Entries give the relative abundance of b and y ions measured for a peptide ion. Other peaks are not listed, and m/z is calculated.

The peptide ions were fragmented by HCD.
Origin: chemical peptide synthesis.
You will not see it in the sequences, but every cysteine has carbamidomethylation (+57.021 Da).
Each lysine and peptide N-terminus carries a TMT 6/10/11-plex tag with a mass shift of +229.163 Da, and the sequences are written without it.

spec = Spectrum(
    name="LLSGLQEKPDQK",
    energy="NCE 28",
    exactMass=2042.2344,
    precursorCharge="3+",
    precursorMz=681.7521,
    ions=[(664.42,1000,"b8++"),(770.46,824,"b10++"),(504.33,588,"y2"),(716.41,471,"y4"),(537.34,412,"y5++"),(851.00,294,"y11++"),(794.46,235,"y10++"),(343.25,177,"b1"),(456.34,118,"b2"),(601.86,118,"y6++"),(665.89,118,"y7++"),(750.94,118,"y9++"),(970.58,118,"b7"),(376.28,59,"y1"),(543.37,59,"b3"),(713.48,59,"b5")]
)

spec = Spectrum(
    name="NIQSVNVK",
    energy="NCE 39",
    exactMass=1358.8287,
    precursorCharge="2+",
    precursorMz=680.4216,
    ions=[(344.21,1000,"b1"),(376.28,650,"y1"),(672.39,490,"b4"),(457.30,470,"b2"),(585.36,430,"b3"),(589.39,420,"y3"),(775.49,320,"y5"),(885.50,320,"b6"),(475.34,250,"y2"),(903.55,210,"y6"),(771.46,200,"b5"),(688.46,170,"y4"),(984.57,130,"b7"),(1016.63,100,"y7")]
)

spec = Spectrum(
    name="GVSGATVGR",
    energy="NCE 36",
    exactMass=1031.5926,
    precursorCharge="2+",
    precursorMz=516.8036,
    ions=[(702.40,1000,"b6"),(175.12,730,"y1"),(601.35,540,"b5"),(858.49,410,"b8"),(647.35,340,"y7"),(801.47,270,"b7"),(530.31,190,"b4"),(746.42,160,"y8"),(287.19,150,"b1"),(386.26,150,"b2"),(560.32,120,"y6"),(473.29,110,"b3"),(232.14,80,"y2"),(331.21,70,"y3"),(503.29,50,"y5"),(432.26,40,"y4")]
)

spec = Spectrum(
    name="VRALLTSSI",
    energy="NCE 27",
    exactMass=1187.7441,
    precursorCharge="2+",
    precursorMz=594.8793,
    ions=[(529.33,1000,"b8++"),(219.13,320,"y2"),(485.82,290,"b7++"),(442.30,130,"b6++"),(391.78,120,"b5++"),(306.17,100,"y3"),(132.10,90,"y1"),(883.59,90,"b6"),(970.62,80,"b7"),(782.54,70,"b5"),(407.21,50,"y4"),(669.46,40,"b4"),(1057.66,40,"b8"),(329.24,30,"b1"),(335.23,30,"b4++")]
)

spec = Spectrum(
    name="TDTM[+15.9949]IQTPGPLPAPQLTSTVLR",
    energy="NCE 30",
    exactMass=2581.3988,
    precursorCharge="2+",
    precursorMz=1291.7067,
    ions=[(1546.90,1000,"y15"),(1036.52,610,"b7"),(1182.68,410,"y11"),(446.24,330,"b2"),(1014.59,300,"y9"),(935.47,230,"b6"),(1647.94,190,"y16"),(1400.73,180,"b11"),(807.41,140,"b5"),(1776.00,140,"y17"),(175.12,110,"y1"),(1392.82,100,"y13"),(1449.84,100,"y14"),(694.33,90,"b4"),(1190.59,80,"b9"),(1568.82,80,"b13"),(547.29,60,"b3"),(676.40,60,"y6"),(1889.09,60,"y18"),(331.22,50,"b1"),(575.35,50,"y5"),(1126.60,50,"y21++"),(773.95,40,"y15++"),(288.20,30,"y2")]
)

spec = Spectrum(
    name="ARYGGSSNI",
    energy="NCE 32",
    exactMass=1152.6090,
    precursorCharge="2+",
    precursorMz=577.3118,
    ions=[(511.76,1000,"b8++"),(454.74,150,"b7++"),(246.14,100,"y2"),(1022.52,90,"b8"),(132.10,80,"y1"),(411.23,80,"b6++"),(908.48,80,"b7"),(457.31,50,"b2"),(821.45,30,"b6"),(301.21,20,"b1"),(333.18,20,"y3"),(339.20,20,"b4++"),(367.71,20,"b5++"),(620.37,20,"b3"),(697.32,20,"y7")]
)